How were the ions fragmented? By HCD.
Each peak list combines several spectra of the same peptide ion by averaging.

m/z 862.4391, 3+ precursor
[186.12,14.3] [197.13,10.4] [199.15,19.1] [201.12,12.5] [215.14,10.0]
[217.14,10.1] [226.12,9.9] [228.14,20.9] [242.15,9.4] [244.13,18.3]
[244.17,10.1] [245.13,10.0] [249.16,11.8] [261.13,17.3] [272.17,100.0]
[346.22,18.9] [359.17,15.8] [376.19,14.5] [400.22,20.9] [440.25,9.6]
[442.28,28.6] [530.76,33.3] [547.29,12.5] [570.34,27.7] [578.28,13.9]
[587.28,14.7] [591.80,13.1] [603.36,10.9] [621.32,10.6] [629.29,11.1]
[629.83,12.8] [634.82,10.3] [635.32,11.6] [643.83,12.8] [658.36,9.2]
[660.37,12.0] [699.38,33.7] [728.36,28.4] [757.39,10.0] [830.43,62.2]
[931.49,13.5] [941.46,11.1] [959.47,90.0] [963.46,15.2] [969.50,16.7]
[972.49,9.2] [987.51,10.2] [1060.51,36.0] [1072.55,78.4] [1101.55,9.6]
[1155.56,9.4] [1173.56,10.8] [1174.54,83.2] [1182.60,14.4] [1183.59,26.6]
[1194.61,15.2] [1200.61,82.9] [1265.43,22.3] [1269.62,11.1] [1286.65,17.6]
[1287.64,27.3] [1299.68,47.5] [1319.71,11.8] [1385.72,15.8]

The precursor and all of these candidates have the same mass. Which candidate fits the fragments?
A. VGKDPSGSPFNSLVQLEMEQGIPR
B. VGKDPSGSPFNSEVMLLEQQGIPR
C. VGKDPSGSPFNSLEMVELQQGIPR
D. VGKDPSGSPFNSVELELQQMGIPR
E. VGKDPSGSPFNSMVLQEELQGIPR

A, peptide VGKDPSGSPFNSLVQLEMEQGIPR.

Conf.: almost certain
Ion assignments: 186.12 = int. GK; 201.12 = int. SL; 217.14 = int. PF-CO; 228.14 = int. VQ; 242.15 = int. QL; 244.13 = int. KD; 245.13 = int. PF; 272.17 = y2; 359.17 = int. PFN; 400.22 = b4; 442.28 = y4; 570.34 = y5; 578.28 = b12-H2O²⁺; 587.28 = b12²⁺; 591.80 = y10-H2O²⁺; 634.82 = b13-H2O²⁺; 635.32 = b13-NH3²⁺; 643.83 = b13²⁺; 658.36 = int. PFNSLV; 699.38 = y6; 728.36 = b8; 757.39 = b15²⁺; 830.43 = y7; 941.46 = y8-H2O; 959.47 = y8; 972.49 = b10; 1072.55 = y9; 1155.56 = b12-H2O; 1173.56 = b12; 1182.60 = y10-H2O; 1183.59 = y10-NH3; 1200.61 = y10; 1269.62 = b13-NH3; 1286.65 = b13; 1287.64 = b13 13C; 1299.68 = y11; 1385.72 = b14